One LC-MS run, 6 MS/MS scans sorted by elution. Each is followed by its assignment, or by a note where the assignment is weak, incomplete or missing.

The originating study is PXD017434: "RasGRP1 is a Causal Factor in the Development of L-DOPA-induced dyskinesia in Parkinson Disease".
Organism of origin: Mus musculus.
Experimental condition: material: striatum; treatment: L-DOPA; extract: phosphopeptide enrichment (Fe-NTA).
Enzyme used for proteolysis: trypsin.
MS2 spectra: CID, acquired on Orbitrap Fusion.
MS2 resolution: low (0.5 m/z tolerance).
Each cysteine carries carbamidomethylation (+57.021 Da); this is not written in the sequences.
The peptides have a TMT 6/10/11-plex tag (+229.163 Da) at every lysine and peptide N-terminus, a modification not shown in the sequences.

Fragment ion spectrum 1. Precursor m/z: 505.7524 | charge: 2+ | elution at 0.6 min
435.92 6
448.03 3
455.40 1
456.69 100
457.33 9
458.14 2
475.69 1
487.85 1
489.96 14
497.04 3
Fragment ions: no ion series assigned
Proposed peptide: unknown

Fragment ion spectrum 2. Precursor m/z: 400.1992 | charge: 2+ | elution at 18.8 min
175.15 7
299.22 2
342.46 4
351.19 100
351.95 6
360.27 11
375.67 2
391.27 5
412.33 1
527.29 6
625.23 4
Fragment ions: no ion series assigned
Proposed peptide: not identified

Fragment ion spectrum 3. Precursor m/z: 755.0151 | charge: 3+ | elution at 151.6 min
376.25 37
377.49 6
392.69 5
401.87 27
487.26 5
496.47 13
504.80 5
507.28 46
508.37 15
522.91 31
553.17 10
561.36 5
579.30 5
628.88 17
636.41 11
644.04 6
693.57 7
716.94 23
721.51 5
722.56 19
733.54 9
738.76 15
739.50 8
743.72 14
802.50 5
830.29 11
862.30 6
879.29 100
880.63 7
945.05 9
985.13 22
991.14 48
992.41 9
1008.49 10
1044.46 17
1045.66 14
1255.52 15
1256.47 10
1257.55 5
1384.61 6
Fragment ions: no ion series assigned
Proposed peptide: unknown

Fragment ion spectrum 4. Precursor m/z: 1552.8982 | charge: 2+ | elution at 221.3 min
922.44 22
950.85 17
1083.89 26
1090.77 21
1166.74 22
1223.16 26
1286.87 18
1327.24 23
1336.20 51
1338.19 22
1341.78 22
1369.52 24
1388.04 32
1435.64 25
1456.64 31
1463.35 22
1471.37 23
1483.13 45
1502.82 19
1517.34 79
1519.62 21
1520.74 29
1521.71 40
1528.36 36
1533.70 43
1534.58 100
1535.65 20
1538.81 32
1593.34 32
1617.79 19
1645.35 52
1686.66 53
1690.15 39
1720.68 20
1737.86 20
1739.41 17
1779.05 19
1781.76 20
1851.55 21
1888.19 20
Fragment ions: no ion series assigned
Proposed peptide: no confident match

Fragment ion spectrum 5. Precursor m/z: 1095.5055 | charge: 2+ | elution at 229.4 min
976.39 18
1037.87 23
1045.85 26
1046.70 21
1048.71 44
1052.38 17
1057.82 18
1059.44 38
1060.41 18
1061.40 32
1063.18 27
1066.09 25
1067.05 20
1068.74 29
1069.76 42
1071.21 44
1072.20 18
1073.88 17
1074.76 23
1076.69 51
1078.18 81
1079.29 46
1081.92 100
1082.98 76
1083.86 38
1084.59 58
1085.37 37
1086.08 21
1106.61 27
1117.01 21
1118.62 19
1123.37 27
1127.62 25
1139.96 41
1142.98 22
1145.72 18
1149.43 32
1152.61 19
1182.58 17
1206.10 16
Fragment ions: no ion series assigned
Proposed peptide: unassigned

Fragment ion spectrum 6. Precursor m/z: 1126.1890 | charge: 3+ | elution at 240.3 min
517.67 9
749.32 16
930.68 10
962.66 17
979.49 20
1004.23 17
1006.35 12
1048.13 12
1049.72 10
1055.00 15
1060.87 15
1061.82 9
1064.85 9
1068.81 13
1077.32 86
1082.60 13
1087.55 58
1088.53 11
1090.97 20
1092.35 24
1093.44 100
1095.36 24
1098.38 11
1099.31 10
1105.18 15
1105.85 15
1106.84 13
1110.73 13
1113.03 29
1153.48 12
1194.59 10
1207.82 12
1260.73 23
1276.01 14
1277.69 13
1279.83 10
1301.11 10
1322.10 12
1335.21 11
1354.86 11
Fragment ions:
- 1277.69: y9
- 1110.73: y17-H3PO4^2+
- 1093.44: p-H3PO4^3+
Proposed peptide: DAQMRDLLS(+79.97)PPT(+79.97)DNRPGQM(+15.99)DNRSK, 0.15 / DAQM(+15.99)RDLLS(+79.97)PPTDNRPGQMDNRS(+79.97)K, 0.10 / DAQM(+15.99)RDLLS(+79.97)PPT(+79.97)DNRPGQMDNRSK, 0.05
Positional isomers that this scan does not fully resolve.